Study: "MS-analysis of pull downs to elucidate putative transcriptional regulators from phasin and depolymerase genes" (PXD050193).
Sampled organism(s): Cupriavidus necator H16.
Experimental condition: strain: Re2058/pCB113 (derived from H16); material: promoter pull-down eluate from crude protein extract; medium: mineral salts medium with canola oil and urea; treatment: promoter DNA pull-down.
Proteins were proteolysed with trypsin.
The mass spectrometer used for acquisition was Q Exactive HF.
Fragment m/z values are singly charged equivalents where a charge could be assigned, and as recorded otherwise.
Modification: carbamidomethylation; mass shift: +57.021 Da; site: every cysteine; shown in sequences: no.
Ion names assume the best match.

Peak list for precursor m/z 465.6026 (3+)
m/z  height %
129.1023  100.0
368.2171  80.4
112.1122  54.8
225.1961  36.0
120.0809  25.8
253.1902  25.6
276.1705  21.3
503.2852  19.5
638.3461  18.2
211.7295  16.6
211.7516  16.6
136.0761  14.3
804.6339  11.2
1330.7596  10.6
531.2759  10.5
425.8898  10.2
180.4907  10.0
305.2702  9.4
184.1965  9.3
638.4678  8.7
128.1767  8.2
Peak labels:
mz,ion
638.35,y5
253.19,b2
368.22,b3
531.28,b4
129.10,y1-18
112.11,a1
225.20,a2
503.29,a4
276.17,FK internal
120.08,imm(F)
136.08,imm(Y)
Assignment: (+26.02)-IIDYIISEFKK (0.40)
Precursor neutral mass: 1393.786 Da